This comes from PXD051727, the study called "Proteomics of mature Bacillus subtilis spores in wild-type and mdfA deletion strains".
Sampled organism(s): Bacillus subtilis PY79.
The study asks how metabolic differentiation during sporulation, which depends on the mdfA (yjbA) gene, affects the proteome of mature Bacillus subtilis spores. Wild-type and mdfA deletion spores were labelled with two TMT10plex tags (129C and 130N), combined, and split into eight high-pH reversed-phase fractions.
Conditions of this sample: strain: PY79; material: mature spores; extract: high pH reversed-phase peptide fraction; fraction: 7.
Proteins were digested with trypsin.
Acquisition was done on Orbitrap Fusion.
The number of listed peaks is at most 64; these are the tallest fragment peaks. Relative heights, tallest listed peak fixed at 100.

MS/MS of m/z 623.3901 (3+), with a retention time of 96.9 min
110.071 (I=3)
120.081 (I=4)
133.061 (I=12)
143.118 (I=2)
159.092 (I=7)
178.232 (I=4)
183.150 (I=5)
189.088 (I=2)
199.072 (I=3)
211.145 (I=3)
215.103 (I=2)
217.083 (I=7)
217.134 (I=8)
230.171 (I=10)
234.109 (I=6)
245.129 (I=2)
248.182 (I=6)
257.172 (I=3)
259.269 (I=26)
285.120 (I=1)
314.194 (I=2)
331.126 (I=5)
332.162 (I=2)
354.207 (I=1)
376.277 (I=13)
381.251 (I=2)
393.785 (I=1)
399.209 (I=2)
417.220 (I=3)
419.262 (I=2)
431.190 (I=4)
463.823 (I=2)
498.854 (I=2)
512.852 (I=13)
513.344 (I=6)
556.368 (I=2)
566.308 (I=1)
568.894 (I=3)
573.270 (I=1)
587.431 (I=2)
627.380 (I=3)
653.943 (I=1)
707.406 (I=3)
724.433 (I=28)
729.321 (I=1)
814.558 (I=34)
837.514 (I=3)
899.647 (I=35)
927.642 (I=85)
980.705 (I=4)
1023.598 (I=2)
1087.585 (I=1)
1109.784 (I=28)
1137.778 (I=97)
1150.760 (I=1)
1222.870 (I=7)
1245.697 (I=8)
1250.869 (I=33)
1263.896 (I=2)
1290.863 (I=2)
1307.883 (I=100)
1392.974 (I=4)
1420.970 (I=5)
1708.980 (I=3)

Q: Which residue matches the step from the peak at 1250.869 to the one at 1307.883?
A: The gap is 57.014, which matches glycine (G), residue mass 57.021.

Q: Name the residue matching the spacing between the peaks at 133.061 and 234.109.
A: A difference of 101.048 is observed; it matches threonine (T), residue mass 101.048.

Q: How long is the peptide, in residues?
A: The peptide is 13 residues long.

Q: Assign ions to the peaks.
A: 133.061 (y1 +N), 234.109 (y2 +T), 587.431 (b1 +[+229.1629]-K[+229.1629]), 814.558 (b3 +LN), 927.642 (b4 +I), 512.852 (b5^2+ +P), 1137.778 (b6 +I), 1250.869 (b7 +I), 1307.883 (b8 +G), 1420.970 (b9 +I), 217.083 (y2-NH3), 331.126 (y3-H2O), 1290.863 (b8-NH3), 899.647 (a4), 1109.784 (a6), 1222.870 (a7), 1392.974 (a9), 183.150 (internal-IP-CO), 211.145 (internal-IP), 215.103 (internal-VD), 381.251 (internal-PIIG), 230.171 (tag ion)

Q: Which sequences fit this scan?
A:
  [+229.1629]-K[+229.1629]LNIPIIGIVDTN (prob. 99%)

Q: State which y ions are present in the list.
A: y1 and y2.